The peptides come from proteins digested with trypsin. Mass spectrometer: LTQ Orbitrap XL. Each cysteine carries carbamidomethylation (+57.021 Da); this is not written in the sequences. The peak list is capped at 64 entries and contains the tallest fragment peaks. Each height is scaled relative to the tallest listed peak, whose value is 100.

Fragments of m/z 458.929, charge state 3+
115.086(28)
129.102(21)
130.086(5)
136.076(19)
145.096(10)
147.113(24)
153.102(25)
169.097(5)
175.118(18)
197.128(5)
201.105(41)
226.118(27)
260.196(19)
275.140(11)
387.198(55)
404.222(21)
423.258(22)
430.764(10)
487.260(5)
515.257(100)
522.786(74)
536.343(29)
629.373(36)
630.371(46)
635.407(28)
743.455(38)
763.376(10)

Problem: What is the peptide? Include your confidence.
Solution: RTEQPQVIYLK (almost certain)

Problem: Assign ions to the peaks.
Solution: y1-H2O at 129.102; y1-NH3 at 130.086; immonium Y at 136.076; y1 at 147.113; int. QP at 226.118; y2 at 260.196; b3 at 387.198; y3 at 423.258; y7^2 at 430.764; a4 at 487.260; b4 at 515.257; y4 at 536.343; y5 at 635.407